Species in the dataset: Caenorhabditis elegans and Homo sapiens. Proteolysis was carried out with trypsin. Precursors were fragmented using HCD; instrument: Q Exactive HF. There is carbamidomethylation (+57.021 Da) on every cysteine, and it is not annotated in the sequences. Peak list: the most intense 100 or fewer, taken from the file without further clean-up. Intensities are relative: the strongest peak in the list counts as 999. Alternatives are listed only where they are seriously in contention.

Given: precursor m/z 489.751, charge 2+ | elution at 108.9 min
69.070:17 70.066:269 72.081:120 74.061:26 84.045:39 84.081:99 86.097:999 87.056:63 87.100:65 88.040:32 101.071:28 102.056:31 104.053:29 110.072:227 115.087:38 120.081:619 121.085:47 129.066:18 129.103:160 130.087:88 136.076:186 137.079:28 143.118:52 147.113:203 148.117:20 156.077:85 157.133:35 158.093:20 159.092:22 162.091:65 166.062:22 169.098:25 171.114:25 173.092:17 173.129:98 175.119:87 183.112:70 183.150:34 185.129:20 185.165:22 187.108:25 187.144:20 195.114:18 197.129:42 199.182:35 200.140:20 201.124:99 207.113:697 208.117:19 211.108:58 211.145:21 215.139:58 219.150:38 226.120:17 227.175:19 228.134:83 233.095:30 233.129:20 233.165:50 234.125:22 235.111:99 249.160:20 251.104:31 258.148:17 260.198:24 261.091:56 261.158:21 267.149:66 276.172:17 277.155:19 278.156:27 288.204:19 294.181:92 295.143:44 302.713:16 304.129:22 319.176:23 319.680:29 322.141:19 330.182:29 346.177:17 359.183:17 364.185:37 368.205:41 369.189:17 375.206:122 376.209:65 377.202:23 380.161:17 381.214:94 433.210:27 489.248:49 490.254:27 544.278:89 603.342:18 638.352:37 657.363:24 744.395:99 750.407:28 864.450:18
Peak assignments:
ion	m/z
y1	147.11
y2	294.18
y3	381.21
y4	544.28
y5	657.36
y6	744.40
b2	235.11
b3	322.14
y1-H2O	129.10
y1-NH3	130.09
y2-H2O	276.17
y2-NH3	277.16
y3-NH3	364.19
b3-H2O	304.13
a2	207.11
internal SI-CO	173.13
internal SI-H2O	183.11
internal SI	201.12
internal YS-H2O	233.10
internal YS	251.10
K-NH3 immonium	84.08
L/I immonium	86.10
F immonium	120.08
Y immonium	136.08
L/I immonium+i	87.10
F immonium+i	121.09
Y immonium+i	137.08
y1+i	148.12
a2+i	208.12
Sequence: SFSIYSFK
Confidence in the match: 99%
Elemental formula: C48H67N9O13
Monoisotopic mass: 977.4858 Da
Bonds covered: 6 of 7
Protein match: DM13 domain-containing protein (XG314, G5EBU2)
Protein positions: 122-129
Measured neutral mass: 977.487 Da
Order taken from the database: S1-F2